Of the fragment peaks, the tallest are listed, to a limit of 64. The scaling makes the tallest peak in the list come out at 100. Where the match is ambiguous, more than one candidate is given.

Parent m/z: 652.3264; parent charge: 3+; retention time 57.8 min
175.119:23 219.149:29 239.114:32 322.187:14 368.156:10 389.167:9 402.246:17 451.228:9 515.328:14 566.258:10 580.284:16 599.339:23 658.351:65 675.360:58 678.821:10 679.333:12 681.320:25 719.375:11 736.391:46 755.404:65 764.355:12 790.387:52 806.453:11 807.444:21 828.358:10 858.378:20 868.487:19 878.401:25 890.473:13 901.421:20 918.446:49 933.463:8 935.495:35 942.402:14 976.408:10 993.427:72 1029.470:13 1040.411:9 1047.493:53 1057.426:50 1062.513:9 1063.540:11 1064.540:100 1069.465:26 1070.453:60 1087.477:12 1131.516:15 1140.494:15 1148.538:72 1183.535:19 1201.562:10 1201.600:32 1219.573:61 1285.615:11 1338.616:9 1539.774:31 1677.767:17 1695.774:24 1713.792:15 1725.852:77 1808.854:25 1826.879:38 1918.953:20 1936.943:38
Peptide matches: {"KLELDHATEQDC[Carbamidomethyl]INIR": "99%"}
Modifications: carbamidomethylation on C12
Molecular formula: C81H135N25O29S
Calculated monoisotopic mass: 1953.9578 Da
Error: -0.2 ppm
Backbone bonds with an ion: 12 of 15
Order not shown by the fragments: E3-D5, N14-I15
Annotated peaks: 175.12 y1 | 402.25 y3 | 515.33 y4 | 566.26 y9-17^2 | 599.34 b5 | 675.36 y5 | 678.82 y11^2 | 719.38 b6-17 | 736.39 b6 | 790.39 y6 | 807.44 b7 | 890.47 b8-18 | 901.42 y7-17 | 918.45 y7 | 1029.47 y8-18 | 1047.49 y8 | 1131.52 y9-17 | 1148.54 y9 | 1201.56 y10-18 | 1219.57 y10 | 1338.62 y11-18 | 1695.77 y14-18 | 1713.79 y14 | 1808.85 y15-18 | 1826.88 y15
Probable second peptide in the scan: VFDNM[Oxidation]TEEFR [z=2] - 322.19 y2 | 451.23 y3 | 681.32 y5 | 828.36 y6 | 942.40 y7 | 1057.43 y8

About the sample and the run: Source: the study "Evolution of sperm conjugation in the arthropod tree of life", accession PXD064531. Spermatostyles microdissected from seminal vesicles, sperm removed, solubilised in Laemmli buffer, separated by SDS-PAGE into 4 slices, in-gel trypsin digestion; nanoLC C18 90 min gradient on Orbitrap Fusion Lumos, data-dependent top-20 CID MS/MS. Experimental condition: organism: Cuerna striata; material: spermatostyles (pooled from several males); extract: SDS-PAGE gel slice, in-gel tryptic digest; fraction: gel slice 2. The protease here was trypsin. Instrument | Orbitrap Fusion Lumos.